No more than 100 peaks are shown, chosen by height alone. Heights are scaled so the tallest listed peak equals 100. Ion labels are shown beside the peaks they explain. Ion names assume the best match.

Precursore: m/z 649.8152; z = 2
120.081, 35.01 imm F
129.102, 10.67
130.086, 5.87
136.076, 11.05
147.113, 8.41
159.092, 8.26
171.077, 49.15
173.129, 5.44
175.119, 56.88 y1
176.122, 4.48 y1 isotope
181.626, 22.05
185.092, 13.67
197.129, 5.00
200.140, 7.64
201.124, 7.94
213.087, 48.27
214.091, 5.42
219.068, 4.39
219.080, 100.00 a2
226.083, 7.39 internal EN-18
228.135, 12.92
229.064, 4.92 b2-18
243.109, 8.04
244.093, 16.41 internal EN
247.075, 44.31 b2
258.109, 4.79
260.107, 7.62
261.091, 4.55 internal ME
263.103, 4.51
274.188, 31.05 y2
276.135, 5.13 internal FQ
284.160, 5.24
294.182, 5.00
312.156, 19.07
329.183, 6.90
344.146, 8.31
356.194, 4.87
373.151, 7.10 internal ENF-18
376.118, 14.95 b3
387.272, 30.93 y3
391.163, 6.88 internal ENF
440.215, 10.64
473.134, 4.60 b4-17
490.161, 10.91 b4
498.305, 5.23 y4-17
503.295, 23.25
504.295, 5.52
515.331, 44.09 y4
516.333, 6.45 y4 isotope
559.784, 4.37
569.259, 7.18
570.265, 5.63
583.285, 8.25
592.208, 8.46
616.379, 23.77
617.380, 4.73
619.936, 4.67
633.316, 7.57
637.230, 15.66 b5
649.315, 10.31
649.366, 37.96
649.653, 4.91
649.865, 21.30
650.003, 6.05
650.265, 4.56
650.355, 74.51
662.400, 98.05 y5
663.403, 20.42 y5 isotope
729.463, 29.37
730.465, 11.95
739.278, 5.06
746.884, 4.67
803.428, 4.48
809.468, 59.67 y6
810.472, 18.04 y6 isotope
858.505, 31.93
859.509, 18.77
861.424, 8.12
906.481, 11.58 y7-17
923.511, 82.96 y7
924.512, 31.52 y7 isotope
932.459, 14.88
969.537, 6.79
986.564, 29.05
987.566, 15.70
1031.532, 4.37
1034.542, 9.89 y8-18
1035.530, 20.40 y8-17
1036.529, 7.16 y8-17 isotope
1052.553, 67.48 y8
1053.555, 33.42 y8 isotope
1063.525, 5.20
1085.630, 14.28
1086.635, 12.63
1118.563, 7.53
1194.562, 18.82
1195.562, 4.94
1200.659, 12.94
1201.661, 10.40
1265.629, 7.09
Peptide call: DMENFFQLVR
Posterior probability: 99%
Modifications: none
Formula: C58H87N15O17S
Monoisotopic mass: 1297.6125 Da
Error: +2.6 ppm
Bond coverage: 8 of 9
Source protein: ATP-dependent (S)-NAD(P)H-hydrate dehydratase (Naxd, A0A8C2M7B4)

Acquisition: Sample origin: Cricetulus griseus. Sample details: strain: CHO-K1GS (non-antibody producing); material: cell pellet; medium: CD FortiCHO with 4 mM L-glutamine; treatment: cycloheximide before harvest; dose: 100 µg/ml for 5 min; time: 96 h (exponential phase). The protease used was trypsin. Measured on Orbitrap Eclipse (HCD).